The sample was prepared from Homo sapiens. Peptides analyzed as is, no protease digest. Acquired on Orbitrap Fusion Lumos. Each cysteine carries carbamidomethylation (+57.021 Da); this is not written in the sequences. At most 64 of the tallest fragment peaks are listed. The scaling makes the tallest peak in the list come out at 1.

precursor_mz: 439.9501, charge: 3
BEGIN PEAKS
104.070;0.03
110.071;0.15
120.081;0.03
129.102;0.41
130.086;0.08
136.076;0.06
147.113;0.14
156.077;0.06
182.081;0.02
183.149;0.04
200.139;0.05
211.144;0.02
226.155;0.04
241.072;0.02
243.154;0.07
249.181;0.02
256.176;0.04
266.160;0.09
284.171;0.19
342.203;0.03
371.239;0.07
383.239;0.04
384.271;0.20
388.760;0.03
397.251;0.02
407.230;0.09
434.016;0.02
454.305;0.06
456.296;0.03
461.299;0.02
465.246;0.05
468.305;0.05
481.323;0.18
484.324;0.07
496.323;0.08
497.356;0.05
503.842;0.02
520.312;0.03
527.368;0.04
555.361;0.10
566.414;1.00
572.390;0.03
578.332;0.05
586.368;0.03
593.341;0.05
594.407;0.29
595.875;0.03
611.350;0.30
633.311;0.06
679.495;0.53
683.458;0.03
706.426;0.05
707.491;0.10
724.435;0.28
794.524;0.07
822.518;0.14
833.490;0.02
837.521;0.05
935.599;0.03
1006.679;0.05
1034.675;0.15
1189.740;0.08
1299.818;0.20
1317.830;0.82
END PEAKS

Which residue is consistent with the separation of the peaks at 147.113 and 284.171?
Observed 137.058, residue mass 137.059, matched to histidine (H).

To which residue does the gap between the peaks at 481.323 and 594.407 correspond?
With a residue mass of 113.084, leucine or isoleucine (L/I) matches the gap of 113.084.

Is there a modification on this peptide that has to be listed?
Modifications to report: none.

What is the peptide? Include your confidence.
RVKPIIDLVHK 99%

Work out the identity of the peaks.
* 110.071 = immonium H
* 120.081 = b(2)-NH3++
* 129.102 = y(1)-H2O
* 130.086 = y(1)-NH3
* 147.113 = y(1)
* 256.176 = b(2)
* 266.160 = y(2)-H2O
* 284.171 = y(2)
* 342.203 = int IID
* 383.239 = y(3)
* 384.271 = b(3)
* 465.246 = int DLVH
* 468.305 = b(8)++
* 481.323 = b(4)
* 496.323 = y(4)
* 566.414 = a(5)
* 586.368 = b(10)++
* 593.341 = y(5)-H2O
* 594.407 = b(5)
* 611.350 = y(5)
* 679.495 = a(6)
* 706.426 = y(6)-H2O
* 707.491 = b(6)
* 724.435 = y(6)
* 794.524 = a(7)
* 822.518 = b(7)
* 837.521 = y(7)
* 935.599 = b(8)
* 1006.679 = a(9)
* 1034.675 = b(9)
* 1317.830 = prec

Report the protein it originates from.
Nucleoporin NUP188 (NUP188, Q5SRE5), residues 564 to 574.

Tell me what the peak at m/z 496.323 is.
At m/z 496.323: y(4), corresponding to the last 4 residues (LVHK), charge 1+.

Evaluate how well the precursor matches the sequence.
Theory gives m/z 439.9504; the error is then -0.6 ppm.